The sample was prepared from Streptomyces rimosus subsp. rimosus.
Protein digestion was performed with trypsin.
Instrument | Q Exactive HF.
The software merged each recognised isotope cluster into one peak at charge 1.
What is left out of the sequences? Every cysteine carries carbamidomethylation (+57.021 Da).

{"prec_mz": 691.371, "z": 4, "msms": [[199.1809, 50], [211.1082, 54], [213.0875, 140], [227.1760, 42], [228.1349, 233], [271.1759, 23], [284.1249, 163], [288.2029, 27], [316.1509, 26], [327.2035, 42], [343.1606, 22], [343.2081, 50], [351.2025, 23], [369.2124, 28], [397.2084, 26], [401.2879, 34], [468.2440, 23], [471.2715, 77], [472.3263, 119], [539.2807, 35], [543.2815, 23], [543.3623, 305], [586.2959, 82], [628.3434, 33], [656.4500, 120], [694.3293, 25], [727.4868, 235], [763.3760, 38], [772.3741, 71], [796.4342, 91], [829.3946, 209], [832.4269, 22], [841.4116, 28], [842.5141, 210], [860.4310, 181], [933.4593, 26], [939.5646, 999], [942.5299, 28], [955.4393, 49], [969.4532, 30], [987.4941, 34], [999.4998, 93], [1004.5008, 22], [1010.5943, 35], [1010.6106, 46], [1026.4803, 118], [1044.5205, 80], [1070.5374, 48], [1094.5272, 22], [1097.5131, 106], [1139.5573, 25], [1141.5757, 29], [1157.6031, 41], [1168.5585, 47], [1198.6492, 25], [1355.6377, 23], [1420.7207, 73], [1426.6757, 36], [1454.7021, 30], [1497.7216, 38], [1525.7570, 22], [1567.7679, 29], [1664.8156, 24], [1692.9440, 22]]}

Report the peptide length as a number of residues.
It has 28 residues.

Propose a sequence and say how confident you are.
VQVDTLAGNLHSGQFGGAAPDALAALIR (prob. 0.99)

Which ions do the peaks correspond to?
{"199.18": "int. LI-CO", "211.11": "b2-NH3", "213.09": "int. PD", "227.18": "int. LI", "228.13": "b2", "271.18": "y2-NH3", "284.12": "int. APD", "288.20": "y2", "316.15": "int. VDT", "327.20": "b3", "343.16": "int. QVD", "397.21": "int. PDAL", "401.29": "y3", "468.24": "int. PDALA", "472.33": "y4", "539.28": "int. PDALAA", "543.28": "b5", "543.36": "y5", "656.45": "y6", "727.49": "y7", "832.43": "b17-H2O++", "841.41": "b17++", "842.51": "y8", "939.56": "y9", "1010.59": "y10", "1420.72": "b14", "1567.77": "b15", "1664.82": "b17-NH3"}

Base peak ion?
m/z 939.5646 is identified as y9, representing the last 9 residues (PDALAALIR), charge 1+.